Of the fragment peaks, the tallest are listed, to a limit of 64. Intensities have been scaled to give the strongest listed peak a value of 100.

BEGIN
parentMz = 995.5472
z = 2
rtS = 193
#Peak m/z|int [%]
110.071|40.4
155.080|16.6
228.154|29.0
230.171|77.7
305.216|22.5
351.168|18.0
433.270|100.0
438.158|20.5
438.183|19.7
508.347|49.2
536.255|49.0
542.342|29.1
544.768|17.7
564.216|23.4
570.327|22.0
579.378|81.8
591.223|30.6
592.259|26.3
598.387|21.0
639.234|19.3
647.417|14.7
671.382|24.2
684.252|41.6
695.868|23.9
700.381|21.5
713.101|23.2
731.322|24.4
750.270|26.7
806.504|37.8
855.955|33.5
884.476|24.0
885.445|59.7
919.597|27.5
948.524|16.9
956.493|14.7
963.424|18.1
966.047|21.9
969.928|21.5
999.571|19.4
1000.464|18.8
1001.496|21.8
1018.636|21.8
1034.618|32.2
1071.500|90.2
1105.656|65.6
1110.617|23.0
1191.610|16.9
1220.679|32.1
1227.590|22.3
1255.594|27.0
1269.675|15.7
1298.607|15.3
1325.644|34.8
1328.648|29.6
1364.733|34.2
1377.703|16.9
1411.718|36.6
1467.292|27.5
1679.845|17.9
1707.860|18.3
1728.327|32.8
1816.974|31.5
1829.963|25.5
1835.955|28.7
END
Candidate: (tmtpro)-QHEADADLINAGK(tmtpro)
Confidence: 0.99
Competing matches: none
Modified residues: a TMTpro tag on the N-terminus and a TMTpro tag on K13
Precursor error: +1.1 ppm
Explained intensity: 42%
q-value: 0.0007
Peak assignments: 110.071 immonium H; 305.216 whole tag; 433.270 b1; 508.347 y2; 536.255 b7^2; 542.342 a2; 570.327 b2; 579.378 y3; 671.382 a3; 806.504 y5; 885.445 b5; 919.597 y6; 956.493 b6; 1034.618 y7; 1071.500 b7; 1105.656 y8; 1220.679 y9; 1411.718 b10

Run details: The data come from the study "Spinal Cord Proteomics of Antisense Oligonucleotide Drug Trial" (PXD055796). Sample origin: Homo sapiens. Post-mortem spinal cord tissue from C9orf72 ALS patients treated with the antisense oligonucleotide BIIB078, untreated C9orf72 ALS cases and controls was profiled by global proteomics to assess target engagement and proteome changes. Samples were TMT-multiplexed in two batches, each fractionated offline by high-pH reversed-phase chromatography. Sample details: run type: fraction series; material: spinal cord tissue; extract: high-pH reversed-phase peptide fraction; fraction: 56. The protein sample was treated with trypsin for digestion. Peptides were fragmented with HCD and the spectra were recorded on Orbitrap Astral.